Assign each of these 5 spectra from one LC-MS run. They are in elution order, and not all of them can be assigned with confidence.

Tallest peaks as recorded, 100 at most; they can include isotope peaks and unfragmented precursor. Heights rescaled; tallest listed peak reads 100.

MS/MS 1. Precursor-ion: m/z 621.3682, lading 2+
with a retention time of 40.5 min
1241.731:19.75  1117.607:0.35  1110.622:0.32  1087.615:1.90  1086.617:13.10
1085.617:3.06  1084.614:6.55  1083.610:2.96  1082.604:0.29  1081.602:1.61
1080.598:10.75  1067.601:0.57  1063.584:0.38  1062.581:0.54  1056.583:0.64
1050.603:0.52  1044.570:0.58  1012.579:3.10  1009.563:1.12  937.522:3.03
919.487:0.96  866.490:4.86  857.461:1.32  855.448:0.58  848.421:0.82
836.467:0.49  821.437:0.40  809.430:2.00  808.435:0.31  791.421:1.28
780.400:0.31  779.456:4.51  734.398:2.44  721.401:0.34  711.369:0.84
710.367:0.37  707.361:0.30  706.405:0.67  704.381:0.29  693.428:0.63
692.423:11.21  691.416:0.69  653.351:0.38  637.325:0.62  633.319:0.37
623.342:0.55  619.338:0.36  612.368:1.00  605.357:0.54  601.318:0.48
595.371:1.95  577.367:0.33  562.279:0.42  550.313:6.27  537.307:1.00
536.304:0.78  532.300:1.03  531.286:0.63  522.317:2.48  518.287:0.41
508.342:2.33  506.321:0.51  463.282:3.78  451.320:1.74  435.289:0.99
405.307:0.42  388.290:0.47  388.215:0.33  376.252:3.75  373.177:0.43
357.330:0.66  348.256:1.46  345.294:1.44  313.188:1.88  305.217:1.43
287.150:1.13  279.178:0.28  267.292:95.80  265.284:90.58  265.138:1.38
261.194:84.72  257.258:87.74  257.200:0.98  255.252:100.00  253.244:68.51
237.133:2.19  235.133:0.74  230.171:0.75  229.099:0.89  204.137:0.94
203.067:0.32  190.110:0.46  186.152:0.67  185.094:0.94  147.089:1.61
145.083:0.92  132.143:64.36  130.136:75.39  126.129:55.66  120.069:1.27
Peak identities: 126.129 = reporter; 130.136 = reporter; 132.143 = reporter; 348.256 = a1+; 376.252 = b1+; 435.289 = a2+; 451.320 = y1+; 463.282 = b2+; 508.342 = y2+; 522.317 = a3+; 532.300 = b3-H2O+; 550.313 = b3+; 577.367 = y3-H2O+; 595.371 = y3+; 612.368 = p-H2O++; 692.423 = y4+; 693.428 = y4+ iso1; 706.405 = a5+; 734.398 = b5+; 779.456 = y5+; 791.421 = b6+; 866.490 = y6+; 1241.731 = p+
Ranking:
#1 (+304.21)-ASSPSGK(+304.21) - probable, 90%
Monoisotopic mass: 1240.7272 Da; Precursor mass error: -4.3 ppm; Protein's organism: Cricetulus griseus; Neutral mass: 1240.722 Da

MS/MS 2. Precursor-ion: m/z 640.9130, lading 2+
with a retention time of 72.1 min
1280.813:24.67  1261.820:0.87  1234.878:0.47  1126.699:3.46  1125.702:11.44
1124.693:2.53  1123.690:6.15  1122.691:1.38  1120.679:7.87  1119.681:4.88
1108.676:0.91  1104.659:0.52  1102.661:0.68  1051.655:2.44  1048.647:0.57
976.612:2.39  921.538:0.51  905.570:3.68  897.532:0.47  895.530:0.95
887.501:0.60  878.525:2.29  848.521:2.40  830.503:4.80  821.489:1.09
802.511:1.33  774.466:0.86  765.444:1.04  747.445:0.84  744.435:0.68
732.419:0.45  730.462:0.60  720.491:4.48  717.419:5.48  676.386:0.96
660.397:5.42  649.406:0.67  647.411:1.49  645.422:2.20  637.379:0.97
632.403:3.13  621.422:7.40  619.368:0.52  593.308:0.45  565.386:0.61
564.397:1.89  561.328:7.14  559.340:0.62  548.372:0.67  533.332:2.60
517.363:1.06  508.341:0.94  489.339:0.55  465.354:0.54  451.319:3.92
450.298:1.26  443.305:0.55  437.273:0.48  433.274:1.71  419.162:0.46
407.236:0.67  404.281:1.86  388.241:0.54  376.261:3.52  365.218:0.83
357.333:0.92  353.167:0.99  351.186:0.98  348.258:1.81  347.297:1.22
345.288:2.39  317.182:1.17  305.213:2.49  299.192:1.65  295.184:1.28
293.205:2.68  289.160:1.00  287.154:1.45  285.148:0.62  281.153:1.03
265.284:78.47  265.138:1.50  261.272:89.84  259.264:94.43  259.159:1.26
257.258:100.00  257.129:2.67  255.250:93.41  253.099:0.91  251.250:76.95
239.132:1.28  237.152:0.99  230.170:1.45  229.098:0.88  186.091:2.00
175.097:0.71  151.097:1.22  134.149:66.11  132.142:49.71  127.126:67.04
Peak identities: 127.126 = reporter; 132.142 = reporter; 134.149 = reporter; 305.213 = tag ion; 348.258 = a1+; 433.274 = b2+; 451.319 = y1+; 533.332 = a3+; 561.328 = b3+; 564.397 = y2+; 621.422 = y3+; 632.403 = p-NH3++; 660.397 = b4+; 717.419 = b5+; 720.491 = y4+; 802.511 = a6+; 830.503 = b6+; 905.570 = y6+; 1280.813 = p+
Ranking:
#1 (+304.21)-AGQVGLK(+304.21) - probable, 90%
Monoisotopic mass: 1279.8109 Da; Precursor mass error: +0.4 ppm; Protein's organism: Cricetulus griseus; Neutral mass: 1279.811 Da

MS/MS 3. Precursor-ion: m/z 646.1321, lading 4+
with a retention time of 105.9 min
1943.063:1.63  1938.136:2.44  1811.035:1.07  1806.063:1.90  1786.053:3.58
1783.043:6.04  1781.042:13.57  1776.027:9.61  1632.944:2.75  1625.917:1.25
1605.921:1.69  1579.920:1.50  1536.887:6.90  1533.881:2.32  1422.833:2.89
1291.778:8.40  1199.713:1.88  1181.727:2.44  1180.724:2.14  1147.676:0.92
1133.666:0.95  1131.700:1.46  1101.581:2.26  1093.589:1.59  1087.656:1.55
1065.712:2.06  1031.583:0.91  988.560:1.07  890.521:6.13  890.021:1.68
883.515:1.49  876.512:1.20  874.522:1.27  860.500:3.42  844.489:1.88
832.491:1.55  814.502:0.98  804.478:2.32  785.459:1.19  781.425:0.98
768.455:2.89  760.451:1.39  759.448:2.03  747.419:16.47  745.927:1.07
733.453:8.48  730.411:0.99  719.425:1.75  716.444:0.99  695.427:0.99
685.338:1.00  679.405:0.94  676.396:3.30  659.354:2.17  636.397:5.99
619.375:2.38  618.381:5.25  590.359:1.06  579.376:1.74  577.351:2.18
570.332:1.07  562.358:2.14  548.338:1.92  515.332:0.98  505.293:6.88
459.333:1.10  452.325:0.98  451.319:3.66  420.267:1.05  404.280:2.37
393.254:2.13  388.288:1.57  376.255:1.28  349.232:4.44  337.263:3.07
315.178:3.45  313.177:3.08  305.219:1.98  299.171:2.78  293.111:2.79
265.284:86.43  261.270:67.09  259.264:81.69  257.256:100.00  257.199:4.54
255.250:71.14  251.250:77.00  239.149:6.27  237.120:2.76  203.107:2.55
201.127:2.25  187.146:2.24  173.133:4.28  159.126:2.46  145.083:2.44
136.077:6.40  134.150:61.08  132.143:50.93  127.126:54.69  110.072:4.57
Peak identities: 127.126 = reporter; 132.143 = reporter; 134.150 = reporter; 376.255 = b1+; 451.319 = y1+; 452.325 = y1+ iso1; 505.293 = b2+; 562.358 = y2-NH3+; 579.376 = y2+; 618.381 = b3+; 619.375 = y3-NH3+; 636.397 = y3+; 719.425 = a4+; 733.453 = y4+; 747.419 = b4+; 759.448 = b8-H2O++; 768.455 = b8++; 844.489 = y5-H2O+; 860.500 = b5+; 988.560 = b6+
Ranking:
#1 (+304.21)-AELEIQK(+304.21)DALEPGQK(+304.21) - probable, 90%
Monoisotopic mass: 2580.4945 Da; Precursor mass error: +1.9 ppm; Neutral mass: 2580.499 Da

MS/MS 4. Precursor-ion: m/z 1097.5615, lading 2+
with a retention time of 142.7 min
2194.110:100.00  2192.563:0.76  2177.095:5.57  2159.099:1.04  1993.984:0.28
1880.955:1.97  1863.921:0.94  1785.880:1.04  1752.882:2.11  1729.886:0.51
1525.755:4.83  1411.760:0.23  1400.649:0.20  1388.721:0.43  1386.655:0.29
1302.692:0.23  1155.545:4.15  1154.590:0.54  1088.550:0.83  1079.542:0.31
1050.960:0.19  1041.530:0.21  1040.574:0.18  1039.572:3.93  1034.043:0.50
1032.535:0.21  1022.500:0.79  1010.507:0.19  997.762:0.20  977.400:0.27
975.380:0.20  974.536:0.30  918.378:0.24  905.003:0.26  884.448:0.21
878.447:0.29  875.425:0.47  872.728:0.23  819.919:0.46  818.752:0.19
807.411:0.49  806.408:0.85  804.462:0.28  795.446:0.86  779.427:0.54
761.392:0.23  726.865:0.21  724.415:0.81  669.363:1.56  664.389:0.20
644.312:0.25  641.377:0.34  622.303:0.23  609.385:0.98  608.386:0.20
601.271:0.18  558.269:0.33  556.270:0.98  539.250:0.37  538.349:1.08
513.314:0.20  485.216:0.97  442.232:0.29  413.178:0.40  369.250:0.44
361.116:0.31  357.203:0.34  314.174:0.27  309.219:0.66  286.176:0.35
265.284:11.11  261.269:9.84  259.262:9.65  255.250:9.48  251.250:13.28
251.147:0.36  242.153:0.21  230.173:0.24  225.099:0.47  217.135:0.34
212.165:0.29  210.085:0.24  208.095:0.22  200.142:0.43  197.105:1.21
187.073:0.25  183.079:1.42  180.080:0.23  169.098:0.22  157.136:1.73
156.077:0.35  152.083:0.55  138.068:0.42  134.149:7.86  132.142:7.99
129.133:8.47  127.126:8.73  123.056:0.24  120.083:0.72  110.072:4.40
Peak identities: 110.072 = immonium H; 120.083 = immonium F; 127.126 = reporter; 129.133 = reporter; 132.142 = reporter; 134.149 = reporter; 183.079 = b2-H2O+; 286.176 = a3+; 314.174 = b3+; 442.232 = b4+; 538.349 = y2+; 539.250 = b5-NH3+; 556.270 = b5+; 609.385 = y3+; 669.363 = b6+; 724.415 = y4+; 795.446 = y5+; 806.408 = b7+; 807.411 = b7+ iso1; 819.919 = y12++; 875.425 = b8-H2O+; 1022.500 = b9-H2O+; 1039.572 = y7+; 1040.574 = y7+ iso1; 1088.550 = p-H2O++; 1154.590 = y8+; 1155.545 = b10+; 1388.721 = y10+; 1525.755 = y11+; 1752.882 = y13+; 1863.921 = y14-NH3+; 1880.955 = y14+; 2194.110 = p+
Ranking:
#1 (+42.01)-SAIQNLHSFDPFADASK(+304.21) - probable, 90%
Monoisotopic mass: 2193.1027 Da; Precursor mass error: +2.6 ppm; Neutral mass: 2193.108 Da

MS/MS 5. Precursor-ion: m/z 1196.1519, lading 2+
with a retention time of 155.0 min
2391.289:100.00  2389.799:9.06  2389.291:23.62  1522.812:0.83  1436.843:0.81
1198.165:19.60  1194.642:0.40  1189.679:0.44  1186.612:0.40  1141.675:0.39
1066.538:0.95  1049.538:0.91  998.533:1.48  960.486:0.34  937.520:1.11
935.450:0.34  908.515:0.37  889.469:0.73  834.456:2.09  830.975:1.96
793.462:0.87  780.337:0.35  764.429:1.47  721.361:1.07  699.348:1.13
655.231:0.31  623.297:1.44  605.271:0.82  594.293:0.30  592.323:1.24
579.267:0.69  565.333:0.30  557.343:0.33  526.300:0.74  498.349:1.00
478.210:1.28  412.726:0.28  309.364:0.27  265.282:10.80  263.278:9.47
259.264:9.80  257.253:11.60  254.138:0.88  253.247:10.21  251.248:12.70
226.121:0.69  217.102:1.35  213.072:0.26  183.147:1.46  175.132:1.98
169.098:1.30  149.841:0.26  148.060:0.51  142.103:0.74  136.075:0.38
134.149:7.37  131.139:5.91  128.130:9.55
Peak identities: 128.130 = reporter; 131.139 = reporter; 134.149 = reporter; 498.349 = y4+; 592.323 = b3+; 721.361 = b4+; 834.456 = b5+; 1066.538 = b7+; 1141.675 = y10+; 2391.289 = p+
Ranking:
#1 (+304.21)-SAEEITMSPAITVMQPILR - uncertain, 60%
#2 something else - uncertain, 40%
Neutral mass: 2390.289 Da

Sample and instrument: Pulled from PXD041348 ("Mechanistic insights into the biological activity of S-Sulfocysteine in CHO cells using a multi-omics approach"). Species sampled: Cricetulus griseus. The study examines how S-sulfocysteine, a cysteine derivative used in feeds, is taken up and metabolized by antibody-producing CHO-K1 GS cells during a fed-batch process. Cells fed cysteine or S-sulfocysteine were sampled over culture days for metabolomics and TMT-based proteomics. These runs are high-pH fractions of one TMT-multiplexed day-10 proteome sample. The sample: run type: fraction series; strain: CHO-K1 GS; material: cells; extract: tryptic peptides, high pH reversed-phase fraction; fraction: fraction 3. The sample was digested using trypsin. Instrument for these spectra: timsTOF Pro.